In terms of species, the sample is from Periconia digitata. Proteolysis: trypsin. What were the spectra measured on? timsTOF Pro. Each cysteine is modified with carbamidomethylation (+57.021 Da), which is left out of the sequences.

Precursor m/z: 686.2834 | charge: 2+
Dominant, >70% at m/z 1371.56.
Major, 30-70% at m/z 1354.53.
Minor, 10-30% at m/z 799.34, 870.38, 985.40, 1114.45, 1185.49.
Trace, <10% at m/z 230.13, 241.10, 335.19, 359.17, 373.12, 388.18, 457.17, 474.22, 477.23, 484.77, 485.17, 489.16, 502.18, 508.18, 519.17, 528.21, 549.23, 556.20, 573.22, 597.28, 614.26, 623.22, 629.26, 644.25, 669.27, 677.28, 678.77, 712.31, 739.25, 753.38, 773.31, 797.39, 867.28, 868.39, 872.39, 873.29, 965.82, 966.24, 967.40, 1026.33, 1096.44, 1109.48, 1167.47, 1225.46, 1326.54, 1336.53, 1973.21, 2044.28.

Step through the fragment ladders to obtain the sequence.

Neutral mass 1370.552 Da (precursor m/z 686.2834, 2+).

y ions, from the C-terminus, starting at water plus a proton (19.018):
y(n) 335.19: +316.17 = a gap (residues unknown)
y(n) 597.28: +262.09 = a gap that fits D + F, or M + M (order open)
y(n) 712.31: +115.03 = D
y(n) 799.34: +87.03 = S
y(n) 870.38: +71.04 = A
y(n) 985.40: +115.02 = D
y(n) 1114.45: +129.05 = E
y(n) 1185.49: +71.04 = A
MH+ exceeds the last y ion by 186.07, corresponding to W

b ions, from the N-terminus, starting at a proton (1.007):
b(n) 502.18: +501.17 = a gap (residues unknown)
b(n) 573.22: +71.04 = A
b(n) 1225.46: +652.24 = a gap (residues unknown)
(MH+ - H2O) less the final b ion: 128.09 = K

Joining the ladders at b 1225.46 and y 335.19: 188.08 = a gap that fits S + T (order open)

Reading, N- to C-terminus: WAEDASD[262.09][188.08]K (unresolved stretches are given as masses).

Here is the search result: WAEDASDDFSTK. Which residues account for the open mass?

DF weighs 262.095, for the gap of 262.09.
ST weighs 188.080, for the gap of 188.08.
The peptide's calculated mass is 1370.563 Da.

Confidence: very strong, 99%
Annotation:
1371.56: precursor
1114.45: y10
985.40: y9
799.34: y7
1185.49: y11
870.38: y8
712.31: y6
573.22: b5
230.13: a2
677.28: precursor-H2O 2+
502.18: b4
597.28: y5
1096.44: y10-H2O
1225.46: b11
335.19: y3
967.40: y9-H2O
1167.47: y11-H2O
359.17: a3